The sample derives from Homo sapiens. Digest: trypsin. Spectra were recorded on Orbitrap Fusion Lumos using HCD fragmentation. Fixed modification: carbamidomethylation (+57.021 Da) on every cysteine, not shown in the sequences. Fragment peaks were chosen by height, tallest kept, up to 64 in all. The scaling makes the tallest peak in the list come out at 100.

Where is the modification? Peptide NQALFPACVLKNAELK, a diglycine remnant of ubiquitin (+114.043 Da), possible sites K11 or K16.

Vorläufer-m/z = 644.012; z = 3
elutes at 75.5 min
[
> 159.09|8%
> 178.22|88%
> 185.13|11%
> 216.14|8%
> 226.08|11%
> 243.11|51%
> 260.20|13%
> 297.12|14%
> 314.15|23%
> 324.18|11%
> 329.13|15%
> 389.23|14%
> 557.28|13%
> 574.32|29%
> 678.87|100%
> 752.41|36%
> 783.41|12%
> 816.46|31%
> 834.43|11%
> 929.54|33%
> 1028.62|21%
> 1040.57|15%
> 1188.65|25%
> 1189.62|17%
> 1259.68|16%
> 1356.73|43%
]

Result: site K11, NQALFPACVLK(+114.04)NAELK. Evidence: y2 at 260.20 and y3 at 389.23. Fits K11. Does not fit K16.

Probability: 0.99
Interpreted peaks: y2 260.20; y3 389.23; y5 574.32; y6 816.46; y7 929.54; y8 1028.62; y9 1188.65; y10 1259.68; y12²⁺ 752.41; b2 243.11; b3 314.15; b11 1356.73; b11²⁺ 678.87; b2-NH3 226.08; b3-NH3 297.12; b5-NH3 557.28; internal AL 185.13; internal PAC 329.13